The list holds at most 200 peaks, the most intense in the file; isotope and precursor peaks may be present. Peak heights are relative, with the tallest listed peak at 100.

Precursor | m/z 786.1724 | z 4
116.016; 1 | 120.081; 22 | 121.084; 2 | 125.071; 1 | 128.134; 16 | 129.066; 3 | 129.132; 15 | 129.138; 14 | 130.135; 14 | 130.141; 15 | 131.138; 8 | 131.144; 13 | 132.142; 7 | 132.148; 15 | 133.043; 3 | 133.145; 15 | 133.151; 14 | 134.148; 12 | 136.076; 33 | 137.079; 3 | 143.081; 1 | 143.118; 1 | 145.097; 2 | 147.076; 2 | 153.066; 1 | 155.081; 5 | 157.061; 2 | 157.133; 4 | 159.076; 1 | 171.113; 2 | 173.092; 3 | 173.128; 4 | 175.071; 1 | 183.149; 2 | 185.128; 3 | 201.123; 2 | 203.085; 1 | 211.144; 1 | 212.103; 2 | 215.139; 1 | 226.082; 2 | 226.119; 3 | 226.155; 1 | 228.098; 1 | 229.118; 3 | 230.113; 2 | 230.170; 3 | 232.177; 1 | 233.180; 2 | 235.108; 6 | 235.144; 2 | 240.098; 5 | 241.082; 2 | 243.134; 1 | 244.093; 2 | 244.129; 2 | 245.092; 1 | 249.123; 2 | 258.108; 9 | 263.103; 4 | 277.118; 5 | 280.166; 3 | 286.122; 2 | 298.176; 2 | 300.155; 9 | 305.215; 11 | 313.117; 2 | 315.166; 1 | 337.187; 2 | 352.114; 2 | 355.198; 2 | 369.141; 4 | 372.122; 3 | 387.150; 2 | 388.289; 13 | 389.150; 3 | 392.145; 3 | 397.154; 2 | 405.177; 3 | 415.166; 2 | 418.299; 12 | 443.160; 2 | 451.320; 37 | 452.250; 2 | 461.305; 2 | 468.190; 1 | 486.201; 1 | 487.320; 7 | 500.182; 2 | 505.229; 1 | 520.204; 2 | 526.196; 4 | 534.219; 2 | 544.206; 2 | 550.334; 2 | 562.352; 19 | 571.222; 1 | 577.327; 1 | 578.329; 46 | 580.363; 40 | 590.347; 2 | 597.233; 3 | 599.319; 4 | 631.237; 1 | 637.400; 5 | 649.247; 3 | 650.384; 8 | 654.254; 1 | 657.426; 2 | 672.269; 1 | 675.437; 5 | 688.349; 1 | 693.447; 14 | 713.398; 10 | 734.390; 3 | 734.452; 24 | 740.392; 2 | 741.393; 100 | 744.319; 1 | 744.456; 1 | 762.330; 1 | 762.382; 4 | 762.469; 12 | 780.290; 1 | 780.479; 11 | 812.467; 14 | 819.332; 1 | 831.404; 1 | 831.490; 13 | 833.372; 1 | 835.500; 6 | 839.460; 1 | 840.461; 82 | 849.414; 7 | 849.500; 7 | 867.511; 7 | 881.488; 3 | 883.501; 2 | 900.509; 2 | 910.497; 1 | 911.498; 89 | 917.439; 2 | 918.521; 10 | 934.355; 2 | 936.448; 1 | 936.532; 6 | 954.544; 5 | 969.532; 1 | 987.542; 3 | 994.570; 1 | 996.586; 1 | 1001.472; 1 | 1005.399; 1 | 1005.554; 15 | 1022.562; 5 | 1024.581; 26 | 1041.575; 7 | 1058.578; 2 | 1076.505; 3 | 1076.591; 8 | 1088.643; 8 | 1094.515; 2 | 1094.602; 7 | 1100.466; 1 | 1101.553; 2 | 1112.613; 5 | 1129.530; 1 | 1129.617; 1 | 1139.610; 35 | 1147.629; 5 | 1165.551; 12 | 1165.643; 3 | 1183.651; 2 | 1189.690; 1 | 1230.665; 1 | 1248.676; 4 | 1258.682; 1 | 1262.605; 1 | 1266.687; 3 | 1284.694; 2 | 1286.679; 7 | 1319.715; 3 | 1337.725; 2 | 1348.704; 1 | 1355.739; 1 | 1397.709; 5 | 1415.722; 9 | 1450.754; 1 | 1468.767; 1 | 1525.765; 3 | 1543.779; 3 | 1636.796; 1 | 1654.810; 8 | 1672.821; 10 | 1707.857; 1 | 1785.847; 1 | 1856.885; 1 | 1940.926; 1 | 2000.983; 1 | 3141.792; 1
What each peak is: y1 (451.32), y2 (637.40), y3 (734.45), y4 (835.50), y7 (1088.64), y8 (1189.69), y16(2+) (1024.58), b1 (452.25), b2 (599.32), b3 (762.38), b4 (849.41), b5 (936.45), b7 (1094.52), b8 (1165.55), b9 (1262.61), y18-18(2+) (1094.60), b4-18 (831.40), b7-18 (1076.51), b8-64 (1101.55), b12-18 (1543.78), a3 (734.39), int(TGA-18) (212.10), int(GAP) (226.12), int(TGA) (230.11), int(PIS-18) (280.17), int(PIS) (298.18), int(TPGV) (355.20), imm(F) (120.08), imm(Y) (136.08), intact tag (305.22), tag reporter (128.13), tag reporter (129.13), tag reporter (129.14), tag reporter (130.14), tag reporter (130.14), tag reporter (131.14), tag reporter (131.14), tag reporter (132.14), tag reporter (132.15), tag reporter (133.15), tag reporter (133.15), tag reporter (134.15), imm(F) isotope (121.08), imm(Y) isotope (137.08)
Possible peptides:
- (+304.21)-M(+15.99)FYSSTGAPISVMFLTPGVTPWK(+304.21), fairly confident
Modifications: a TMTpro tag on the N-terminus, oxidation on M1 and a TMTpro tag on K23; Bond coverage: 14 of 22; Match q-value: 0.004; Order not fixed by the main ion series: T6-G7, I10-L15, P17-V19

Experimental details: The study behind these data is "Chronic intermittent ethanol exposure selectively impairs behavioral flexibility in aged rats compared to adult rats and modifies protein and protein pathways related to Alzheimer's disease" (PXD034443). The sample was prepared from Rattus norvegicus. Experimental condition: material: hippocampus; time: aged (70 weeks old at start); tmt mix: ethanol gavage and water gavage rats; fraction: 2. The peptides come from proteins digested with trypsin. For these measurements the instrument was Q Exactive HF.